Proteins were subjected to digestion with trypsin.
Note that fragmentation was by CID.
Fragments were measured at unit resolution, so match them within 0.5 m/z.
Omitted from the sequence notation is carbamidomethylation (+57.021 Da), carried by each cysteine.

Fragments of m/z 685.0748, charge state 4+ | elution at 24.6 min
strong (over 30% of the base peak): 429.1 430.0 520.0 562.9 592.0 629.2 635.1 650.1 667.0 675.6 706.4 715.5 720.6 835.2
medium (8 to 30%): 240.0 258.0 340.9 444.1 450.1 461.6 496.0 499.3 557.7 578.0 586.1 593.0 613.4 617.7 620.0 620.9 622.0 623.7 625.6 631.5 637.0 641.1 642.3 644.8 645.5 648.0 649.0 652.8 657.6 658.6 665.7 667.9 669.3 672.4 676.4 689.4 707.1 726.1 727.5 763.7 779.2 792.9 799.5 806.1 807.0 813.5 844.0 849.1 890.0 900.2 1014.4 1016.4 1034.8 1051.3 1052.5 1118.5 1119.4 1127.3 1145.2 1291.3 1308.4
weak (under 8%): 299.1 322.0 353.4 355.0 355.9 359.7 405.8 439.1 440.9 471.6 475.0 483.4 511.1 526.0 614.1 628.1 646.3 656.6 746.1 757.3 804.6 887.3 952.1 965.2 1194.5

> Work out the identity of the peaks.
322.0	y2+
450.1	y3+
578.0	y4+
353.4	y5++
835.2	y6+
1051.3	y8+
526.0	y8++
1308.4	y10+
1034.8	y17++
444.1	b4+
669.3	b6+
461.6	b8++
657.6	b12++
715.5	b13++
779.2	b14++
520.0	b14+++
844.0	b15++
562.9	b15+++
887.3	b16++
592.0	b16+++
952.1	b17++
635.1	b17+++
1016.4	b18++
720.6	b19+++
806.1	b21+++
706.4	y5+ or b13-H2O++
1291.3	y22++ or y10-NH3+

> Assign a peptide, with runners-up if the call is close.
* RGETPQPRPGHTDQESEEQQQFR: secure, 99%

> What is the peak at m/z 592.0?
At m/z 592.0 the ion is b16+++, which denotes the first 16 residues (RGETPQPRPGHTDQES), charge 3+.

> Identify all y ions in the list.
y2, y3, y4, y5, y6, y8, y10 and y17.

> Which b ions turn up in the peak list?
b4, b6, b8, b12, b13, b14, b15, b16, b17, b18, b19 and b21.